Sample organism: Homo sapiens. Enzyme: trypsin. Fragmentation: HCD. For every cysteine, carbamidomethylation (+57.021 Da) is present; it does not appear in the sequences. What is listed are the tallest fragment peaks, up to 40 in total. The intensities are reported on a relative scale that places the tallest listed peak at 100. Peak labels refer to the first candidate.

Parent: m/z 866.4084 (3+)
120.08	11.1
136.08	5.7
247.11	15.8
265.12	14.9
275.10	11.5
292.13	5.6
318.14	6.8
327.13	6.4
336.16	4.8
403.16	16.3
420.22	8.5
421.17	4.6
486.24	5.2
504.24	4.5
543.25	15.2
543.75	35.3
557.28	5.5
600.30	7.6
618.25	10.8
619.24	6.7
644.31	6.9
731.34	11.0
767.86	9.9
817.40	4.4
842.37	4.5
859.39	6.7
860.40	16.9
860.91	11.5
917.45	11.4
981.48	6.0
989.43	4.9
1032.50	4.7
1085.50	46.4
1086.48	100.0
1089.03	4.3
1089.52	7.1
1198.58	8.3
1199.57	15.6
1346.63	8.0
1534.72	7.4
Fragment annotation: y10 1086.48; y10++ 543.75; y8 860.40; b3-H2O 403.16; y11 1199.57; a2 265.12; y16++ 860.91; b2-H2O 275.10; y17++ 917.45; imm. F 120.08; y7 731.34; b5-H2O 618.25; y14++ 767.86; y4 420.22; y12 1346.63; y14 1534.72; b19++ 1089.52; y6 644.31; STF-H2O internal 318.14; b5-NH3 619.24; b7-H2O 859.39; y18++ 981.48; imm. Y 136.08; YQ internal 292.13; y5 557.28; y9 989.43; STF internal 336.16; b3 421.17; y8-H2O 842.37; y15++ 817.40; y20++ 1089.03
Potential peptides:
  EYQNTQLSVSTFLPEQ[Deamidated]SSHGTSR: 99%
Precursor error: -0.3 ppm
Share of listed intensity explained: 77%
Backbone bonds with an ion: 15 of 22
From protein: Glutamate receptor ionotropic, delta-1 (GRID1, Q9ULK0)
Precursor neutral mass: 2596.203 Da